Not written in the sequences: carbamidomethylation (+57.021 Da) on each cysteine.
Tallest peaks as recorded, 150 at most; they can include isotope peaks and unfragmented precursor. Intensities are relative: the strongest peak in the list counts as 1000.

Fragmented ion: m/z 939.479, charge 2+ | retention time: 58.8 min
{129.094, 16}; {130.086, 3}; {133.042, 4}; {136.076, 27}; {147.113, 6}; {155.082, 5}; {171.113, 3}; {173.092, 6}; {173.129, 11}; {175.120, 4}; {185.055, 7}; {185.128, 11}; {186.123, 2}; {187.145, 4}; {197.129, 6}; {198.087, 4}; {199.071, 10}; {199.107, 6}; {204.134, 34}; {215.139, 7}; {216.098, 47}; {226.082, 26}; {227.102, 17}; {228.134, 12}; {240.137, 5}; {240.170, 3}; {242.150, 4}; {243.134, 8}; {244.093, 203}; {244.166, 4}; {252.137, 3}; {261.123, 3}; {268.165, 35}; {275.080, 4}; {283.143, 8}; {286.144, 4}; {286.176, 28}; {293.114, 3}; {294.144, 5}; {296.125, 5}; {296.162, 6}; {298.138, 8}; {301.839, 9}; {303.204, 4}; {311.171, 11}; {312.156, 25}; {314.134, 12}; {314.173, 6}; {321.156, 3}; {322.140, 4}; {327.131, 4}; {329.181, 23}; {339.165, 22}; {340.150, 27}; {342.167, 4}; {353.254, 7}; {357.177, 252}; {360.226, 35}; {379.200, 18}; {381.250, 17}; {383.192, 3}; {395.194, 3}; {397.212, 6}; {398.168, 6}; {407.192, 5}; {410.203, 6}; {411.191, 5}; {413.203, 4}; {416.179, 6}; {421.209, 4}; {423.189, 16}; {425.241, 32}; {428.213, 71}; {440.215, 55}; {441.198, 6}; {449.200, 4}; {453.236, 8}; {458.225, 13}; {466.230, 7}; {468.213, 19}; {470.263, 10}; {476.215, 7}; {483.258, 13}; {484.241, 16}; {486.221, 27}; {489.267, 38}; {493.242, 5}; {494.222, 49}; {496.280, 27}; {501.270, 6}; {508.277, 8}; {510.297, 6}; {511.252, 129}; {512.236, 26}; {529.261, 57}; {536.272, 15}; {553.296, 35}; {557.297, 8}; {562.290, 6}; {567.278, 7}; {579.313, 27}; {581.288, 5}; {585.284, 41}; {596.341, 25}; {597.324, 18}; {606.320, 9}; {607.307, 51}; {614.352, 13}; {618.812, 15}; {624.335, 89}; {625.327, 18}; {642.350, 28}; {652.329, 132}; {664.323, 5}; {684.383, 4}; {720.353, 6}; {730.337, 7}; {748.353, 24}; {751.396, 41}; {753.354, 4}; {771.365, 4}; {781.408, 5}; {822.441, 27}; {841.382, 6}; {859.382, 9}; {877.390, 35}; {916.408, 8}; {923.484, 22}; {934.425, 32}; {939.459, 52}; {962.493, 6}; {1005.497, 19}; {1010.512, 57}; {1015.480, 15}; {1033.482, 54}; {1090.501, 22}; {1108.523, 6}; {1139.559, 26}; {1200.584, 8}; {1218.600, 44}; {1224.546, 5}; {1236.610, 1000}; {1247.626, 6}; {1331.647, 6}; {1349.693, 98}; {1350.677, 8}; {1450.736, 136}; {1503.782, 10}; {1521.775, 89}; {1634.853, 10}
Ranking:
* NELATLPESTAVYEGVGK, 0.99
Elemental formula: C82H132N20O30
Theoretical neutral mass: 1876.9418 Da
Matched intensity: 72%
Backbone bonds with an ion: 16 of 17
Protein: Prefoldin subunit 1 (SMACR_00480, A0A8S8ZX62)
Taxon: Sordaria macrospora
Residues whose order the peaks leave open: N1-E2
Marked peaks: 130.086: y1-NH3, 136.076: Imm-Y, 147.113: y1, 155.082: internal-AT-H2O, 171.113: internal-AV, 173.092: internal-AT, 185.128: internal-LA, 186.123: y2-H2O, 187.145: internal-TL-CO, 197.129: internal-TL-H2O, 199.107: internal-PE-CO, 204.134: y2, 215.139: internal-TL, 216.098: a2, 226.082: b2-H2O, 227.102: internal-PE, 243.134: internal-EL, 244.093: b2, 286.176: y3-NH3, 293.114: internal-YE, 296.125: internal-PES-H2O, 296.162: internal-ELA-H2O, 303.204: y3, 314.134: internal-PES, 314.173: internal-ELA, 329.181: a3, 339.165: b3-H2O, 340.150: b3-NH3, 357.177: b3, 360.226: y4, 410.203: b4-H2O, 411.191: b4-NH3, 428.213: b4, 449.200: internal-VYEG, 453.236: y9-H2O++, 486.221: internal-PESTA, 489.267: y5, 501.270: a5, 511.252: b5-H2O, 512.236: b5-NH3, 529.261: b5, 585.284: internal-PESTAV, 614.352: a6, 618.812: y12++, 624.335: b6-H2O, 642.350: b6, 652.329: y6, 751.396: y7, 822.441: y8, 923.484: y9, 1010.512: y10, 1139.559: y11, 1218.600: y12-H2O, 1236.610: y12, 1349.693: y13, 1450.736: y14, 1521.775: y15, 1634.853: y16

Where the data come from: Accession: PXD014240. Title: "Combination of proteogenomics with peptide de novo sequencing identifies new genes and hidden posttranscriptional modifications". Material from Sordaria macrospora was analysed. Sample details: strain: R19027 (wild type); genotype: wild type; genome: PRJNA391581; material: mycelium; time: 7 days; medium: BMM liquid medium; method: trypsin digestion, pH 8. Protein cleavage by trypsin.